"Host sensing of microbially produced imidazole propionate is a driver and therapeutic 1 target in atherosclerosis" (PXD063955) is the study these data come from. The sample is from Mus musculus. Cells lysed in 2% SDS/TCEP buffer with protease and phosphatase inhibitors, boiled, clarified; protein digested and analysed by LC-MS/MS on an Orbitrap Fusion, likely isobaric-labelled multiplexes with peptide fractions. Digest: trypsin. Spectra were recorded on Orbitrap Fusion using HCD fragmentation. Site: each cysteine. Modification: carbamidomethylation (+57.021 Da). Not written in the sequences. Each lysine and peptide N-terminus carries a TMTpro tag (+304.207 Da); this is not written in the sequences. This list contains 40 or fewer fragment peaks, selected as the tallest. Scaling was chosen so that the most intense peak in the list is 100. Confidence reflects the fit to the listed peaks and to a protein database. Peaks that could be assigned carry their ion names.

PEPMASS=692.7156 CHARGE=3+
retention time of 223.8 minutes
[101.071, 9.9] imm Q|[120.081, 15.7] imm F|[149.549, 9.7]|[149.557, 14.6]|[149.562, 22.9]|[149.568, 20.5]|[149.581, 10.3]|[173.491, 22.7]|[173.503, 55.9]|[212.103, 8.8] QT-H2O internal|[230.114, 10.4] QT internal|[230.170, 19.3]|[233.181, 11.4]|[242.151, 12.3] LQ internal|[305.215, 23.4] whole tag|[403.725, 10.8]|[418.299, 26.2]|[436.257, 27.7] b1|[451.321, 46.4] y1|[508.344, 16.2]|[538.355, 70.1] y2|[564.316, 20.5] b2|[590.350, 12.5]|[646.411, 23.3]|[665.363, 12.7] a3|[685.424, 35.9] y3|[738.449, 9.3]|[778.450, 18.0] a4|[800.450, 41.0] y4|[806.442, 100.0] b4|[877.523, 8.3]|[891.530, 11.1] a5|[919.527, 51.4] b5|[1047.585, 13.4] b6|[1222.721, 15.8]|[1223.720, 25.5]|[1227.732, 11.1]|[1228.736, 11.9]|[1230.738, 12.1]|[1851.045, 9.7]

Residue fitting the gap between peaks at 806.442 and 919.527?
Measured gap 113.085 versus residue mass 113.084: a match to leucine or isoleucine (L/I).

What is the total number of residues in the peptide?
12 residues in total.

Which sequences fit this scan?
MQELLQTQDFSK
Conf.: high
Other contenders: nothing close